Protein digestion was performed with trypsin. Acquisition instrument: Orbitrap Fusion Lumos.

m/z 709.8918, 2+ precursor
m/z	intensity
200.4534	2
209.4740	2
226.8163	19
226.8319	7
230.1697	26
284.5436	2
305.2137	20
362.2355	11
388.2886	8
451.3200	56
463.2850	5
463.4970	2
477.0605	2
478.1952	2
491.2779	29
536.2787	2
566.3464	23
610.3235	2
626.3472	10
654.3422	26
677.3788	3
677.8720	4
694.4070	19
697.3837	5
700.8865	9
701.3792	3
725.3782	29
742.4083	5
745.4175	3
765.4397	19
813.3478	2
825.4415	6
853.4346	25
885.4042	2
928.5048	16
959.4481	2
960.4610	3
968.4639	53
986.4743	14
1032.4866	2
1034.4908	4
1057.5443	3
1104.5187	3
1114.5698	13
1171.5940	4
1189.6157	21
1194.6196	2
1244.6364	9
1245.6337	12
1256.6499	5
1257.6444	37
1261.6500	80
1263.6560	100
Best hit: [TMTpro]-GEYAQDK[TMTpro]
Match probability: 99%
PTMs: a TMTpro tag on the N-terminus and a TMTpro tag on K7
Intensity explained: 48%
Cleavages seen: 6 of 6
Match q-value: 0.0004
Peak annotations:
whole tag 305.2137
b1 362.2355
y1 451.3200
a2 463.2850
int YAQD 478.1952
b2 491.2779
y2 566.3464
a3 626.3472
b3 654.3422
y3-NH3 677.3788
y3 694.4070
a4 697.3837
p-H2O^2+ 700.8865
p-NH3^2+ 701.3792
b4 725.3782
y4 765.4397
a5 825.4415
b5 853.4346
y5 928.5048
b6 968.4639
y6 1057.5443